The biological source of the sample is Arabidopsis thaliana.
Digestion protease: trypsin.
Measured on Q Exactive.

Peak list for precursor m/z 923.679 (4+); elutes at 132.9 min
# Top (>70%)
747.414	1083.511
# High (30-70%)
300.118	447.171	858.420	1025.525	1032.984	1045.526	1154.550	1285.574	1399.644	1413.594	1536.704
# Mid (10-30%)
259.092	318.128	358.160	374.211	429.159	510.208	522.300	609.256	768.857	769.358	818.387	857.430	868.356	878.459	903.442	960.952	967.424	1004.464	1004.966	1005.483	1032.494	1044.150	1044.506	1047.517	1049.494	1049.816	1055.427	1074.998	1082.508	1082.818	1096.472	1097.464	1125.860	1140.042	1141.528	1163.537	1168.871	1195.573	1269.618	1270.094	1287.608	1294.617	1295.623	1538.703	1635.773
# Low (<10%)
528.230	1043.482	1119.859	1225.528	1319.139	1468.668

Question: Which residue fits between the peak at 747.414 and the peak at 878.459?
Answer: Delta = 131.045; match: methionine (M) (residue mass 131.040).

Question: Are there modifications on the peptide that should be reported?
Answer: Yes. To report: deamidation on N17.

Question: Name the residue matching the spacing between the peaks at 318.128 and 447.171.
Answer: The difference is 129.043, which corresponds to glutamate (E), residue mass 129.043.

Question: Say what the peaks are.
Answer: 522.300: y(4), 747.414: y(6) +PQ, 374.211: y(6) 2+, 878.459: y(7) +M, 1025.525: y(8) +F, 1154.550: y(9) +E, 1399.644: y(11) +NM, 1536.704: y(12) +H, 768.857: y(12) 2+, 1635.773: y(13) +V, 818.387: y(13) 2+, 903.442: y(15) 2+ +GI, 960.952: y(16) 2+ +N[+0.9840], 1004.464: y(17) 2+ +S, 1032.984: y(18) 2+ +G, 1083.511: y(19) 2+ +T, 1140.042: y(20) 2+ +I, 1319.139: y(23) 2+ +VMQ, 1049.494: y(27) 3+, 1082.508: y(28) 3+ +V, 318.128: b(3) +STE, 447.171: b(4) +E, 1055.427: b(9), 1413.594: b(12) +VMQ, 1074.998: y(19)-NH3 2+, 1195.573: y(21)-NH3 2+, 300.118: b(3)-H2O, 429.159: b(4)-H2O, 528.230: b(5)-H2O, 259.092: int(EE), 358.160: int(EEV), 769.358: y(12) 2+ M+1, 1004.966: y(17) 2+ M+1

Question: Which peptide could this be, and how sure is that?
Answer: STEEVEENHVMQITGSN[+0.9840]GIVHNMEFMPQAYLR, almost certain

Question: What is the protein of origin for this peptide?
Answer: ABC transporter G family member 26 (ABCG26, Q9LK50), residues 6 to 37 (other genes whose proteins hold it: 1).